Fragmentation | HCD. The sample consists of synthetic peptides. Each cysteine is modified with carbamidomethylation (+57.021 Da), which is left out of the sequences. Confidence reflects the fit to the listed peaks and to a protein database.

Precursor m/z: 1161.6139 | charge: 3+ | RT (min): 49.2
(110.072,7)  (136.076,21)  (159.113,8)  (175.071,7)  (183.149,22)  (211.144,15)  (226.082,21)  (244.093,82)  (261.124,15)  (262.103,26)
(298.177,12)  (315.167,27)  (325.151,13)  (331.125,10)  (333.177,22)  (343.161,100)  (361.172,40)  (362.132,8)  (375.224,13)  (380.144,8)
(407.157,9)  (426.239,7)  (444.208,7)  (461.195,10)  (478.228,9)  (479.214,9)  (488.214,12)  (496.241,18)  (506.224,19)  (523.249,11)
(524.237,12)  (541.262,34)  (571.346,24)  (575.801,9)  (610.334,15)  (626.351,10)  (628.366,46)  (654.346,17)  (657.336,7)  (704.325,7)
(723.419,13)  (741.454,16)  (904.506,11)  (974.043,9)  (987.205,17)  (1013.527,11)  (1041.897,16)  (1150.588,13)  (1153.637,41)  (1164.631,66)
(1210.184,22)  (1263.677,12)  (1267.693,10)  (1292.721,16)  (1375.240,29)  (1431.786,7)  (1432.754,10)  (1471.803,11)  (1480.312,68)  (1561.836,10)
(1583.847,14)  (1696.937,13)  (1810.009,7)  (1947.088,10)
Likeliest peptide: SSSVYPLSQDLPYVHIIYQKPYYLGPVVEK
Reliability: secure, 99%
Mods: none
Elemental formula: C166H248N36O46
Monoisotopic mass: 3481.8173 Da
Error: +0.7 ppm
Share of listed intensity explained: 79%
Bonds covered: 20 of 29
Labelled peaks: 343.161 (b4-H2O), 244.093 (b3-H2O), 1480.312 (y25 2+), 1164.631 (y10), 628.366 (y6), 1153.637 (y19 2+), 361.172 (b4), 541.262 (PLSQD internal), 1375.240 (y23 2+), 262.103 (b3), 571.346 (y5), 183.149 (PL-CO internal), 333.177 (a4), 1210.184 (y20 2+), 136.076 (immonium Y), 506.224 (b5-H2O), 496.241 (a5), 654.346 (PLSQDL internal), 741.454 (y7), 1292.721 (y11), 211.144 (PL internal), 261.124 (YP internal), 610.334 (PYVHI internal), 1583.847 (y13), 375.224 (y3), 1696.937 (y14), 723.419 (PYVHII internal), 524.237 (b5), 298.177 (PLS internal), 904.506 (y8), 1471.803 (y25-NH3 2+), 1561.836 (y26 2+), 1267.693 (y21 2+), 331.125 (SQD internal), 1947.088 (y16), 974.043 (y16 2+), 175.071 (b2), 426.239 (PLSQ internal), 110.072 (immonium H), 444.208 (LSQD internal), 1431.786 (y24 2+), 1810.009 (y15)